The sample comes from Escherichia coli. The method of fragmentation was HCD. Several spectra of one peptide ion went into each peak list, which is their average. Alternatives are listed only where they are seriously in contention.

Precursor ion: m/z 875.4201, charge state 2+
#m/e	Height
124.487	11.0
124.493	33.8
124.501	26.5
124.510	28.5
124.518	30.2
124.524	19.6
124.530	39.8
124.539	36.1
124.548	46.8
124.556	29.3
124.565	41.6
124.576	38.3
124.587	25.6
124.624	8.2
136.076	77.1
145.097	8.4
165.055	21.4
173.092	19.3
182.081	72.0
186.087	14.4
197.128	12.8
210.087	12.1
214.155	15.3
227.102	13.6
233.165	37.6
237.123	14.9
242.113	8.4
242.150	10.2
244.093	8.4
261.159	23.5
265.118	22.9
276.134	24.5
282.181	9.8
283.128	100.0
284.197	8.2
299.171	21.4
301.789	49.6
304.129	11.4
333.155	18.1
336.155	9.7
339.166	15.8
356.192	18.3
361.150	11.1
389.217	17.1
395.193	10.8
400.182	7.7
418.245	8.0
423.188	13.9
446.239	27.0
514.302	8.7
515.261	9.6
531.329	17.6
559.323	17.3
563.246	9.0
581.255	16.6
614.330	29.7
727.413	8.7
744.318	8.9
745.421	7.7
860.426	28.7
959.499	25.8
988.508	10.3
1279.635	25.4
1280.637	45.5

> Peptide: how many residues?
The peptide is 17 residues long.

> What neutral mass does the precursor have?
In daltons, 1748.826, from (m/z − 1.00728) × 2.

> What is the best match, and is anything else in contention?
LFQGLSVGGEYGTSATY
Est. probability: 0.99

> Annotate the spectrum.
136.076  immonium Y
182.081  y1
233.165  a2
244.093  internal GGE
261.159  b2
265.118  y2-H2O
283.128  y2
299.171  internal QGL
333.155  internal FQG
336.155  y3-H2O
389.217  b3
418.245  a4
423.188  y4-H2O
446.239  b4
531.329  a5
559.323  b5
581.255  y6-H2O
727.413  b7-H2O
744.318  y7-H2O
745.421  b7
988.508  b10